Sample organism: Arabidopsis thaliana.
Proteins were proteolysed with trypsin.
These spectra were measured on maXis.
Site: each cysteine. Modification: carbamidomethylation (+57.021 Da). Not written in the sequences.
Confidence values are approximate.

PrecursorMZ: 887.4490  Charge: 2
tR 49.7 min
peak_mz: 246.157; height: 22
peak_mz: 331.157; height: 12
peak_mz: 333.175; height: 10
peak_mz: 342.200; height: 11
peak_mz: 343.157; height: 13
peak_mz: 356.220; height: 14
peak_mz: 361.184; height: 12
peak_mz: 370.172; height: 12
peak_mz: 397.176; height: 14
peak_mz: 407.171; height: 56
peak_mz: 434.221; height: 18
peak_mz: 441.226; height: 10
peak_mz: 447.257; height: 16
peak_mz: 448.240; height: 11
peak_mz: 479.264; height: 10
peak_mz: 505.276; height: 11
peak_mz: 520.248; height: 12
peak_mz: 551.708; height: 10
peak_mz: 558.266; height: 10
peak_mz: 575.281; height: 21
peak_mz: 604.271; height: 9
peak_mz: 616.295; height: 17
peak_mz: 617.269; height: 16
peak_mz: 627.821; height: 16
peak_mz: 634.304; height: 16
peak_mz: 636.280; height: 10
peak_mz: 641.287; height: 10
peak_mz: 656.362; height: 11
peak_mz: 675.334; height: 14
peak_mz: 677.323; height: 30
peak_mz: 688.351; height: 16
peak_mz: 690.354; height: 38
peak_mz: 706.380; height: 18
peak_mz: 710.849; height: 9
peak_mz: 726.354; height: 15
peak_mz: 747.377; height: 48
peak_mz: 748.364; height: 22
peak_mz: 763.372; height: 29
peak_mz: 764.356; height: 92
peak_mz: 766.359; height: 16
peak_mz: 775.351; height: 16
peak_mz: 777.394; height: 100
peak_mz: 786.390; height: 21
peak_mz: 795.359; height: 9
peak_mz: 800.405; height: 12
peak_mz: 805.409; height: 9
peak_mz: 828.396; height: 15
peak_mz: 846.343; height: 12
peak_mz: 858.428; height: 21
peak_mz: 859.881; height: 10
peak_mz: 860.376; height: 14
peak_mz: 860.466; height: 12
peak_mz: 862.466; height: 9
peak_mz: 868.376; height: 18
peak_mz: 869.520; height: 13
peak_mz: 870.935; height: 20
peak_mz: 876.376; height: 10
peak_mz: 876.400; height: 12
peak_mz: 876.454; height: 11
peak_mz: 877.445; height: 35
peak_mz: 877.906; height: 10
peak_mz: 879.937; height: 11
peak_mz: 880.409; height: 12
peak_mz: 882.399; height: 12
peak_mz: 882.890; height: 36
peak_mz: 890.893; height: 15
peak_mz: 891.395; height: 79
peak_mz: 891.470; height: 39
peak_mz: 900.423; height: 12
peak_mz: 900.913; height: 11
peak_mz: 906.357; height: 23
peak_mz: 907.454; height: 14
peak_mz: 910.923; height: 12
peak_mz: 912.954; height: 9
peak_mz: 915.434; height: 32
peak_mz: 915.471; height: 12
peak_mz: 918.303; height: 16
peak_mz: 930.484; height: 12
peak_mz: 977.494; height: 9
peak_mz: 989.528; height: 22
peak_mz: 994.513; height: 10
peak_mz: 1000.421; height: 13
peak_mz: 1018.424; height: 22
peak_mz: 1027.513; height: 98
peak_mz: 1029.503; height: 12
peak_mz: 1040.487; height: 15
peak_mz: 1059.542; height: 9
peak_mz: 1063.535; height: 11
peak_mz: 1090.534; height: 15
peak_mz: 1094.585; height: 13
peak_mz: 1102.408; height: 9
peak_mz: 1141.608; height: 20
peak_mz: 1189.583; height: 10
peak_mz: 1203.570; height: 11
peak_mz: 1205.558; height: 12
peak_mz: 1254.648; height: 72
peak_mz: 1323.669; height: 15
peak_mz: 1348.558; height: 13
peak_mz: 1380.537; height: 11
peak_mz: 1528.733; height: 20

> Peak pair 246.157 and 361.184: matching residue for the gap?
The difference is 115.027, which corresponds to aspartate (D), residue mass 115.027.

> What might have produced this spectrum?
GYWINIISTHEVDAR (prob. 0.99)

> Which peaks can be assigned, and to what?
246.16: y2, 361.18: y3, 407.17: b3, 520.25: b4, 616.30: b5-H2O, 617.27: b5-NH3, 627.82: y11²⁺, 634.30: b5, 726.35: y6, 747.38: b6, 777.39: y13²⁺, 800.41: b14²⁺, 860.47: b7, 930.48: b8-NH3, 1027.51: y9, 1254.65: y11, 1528.73: b13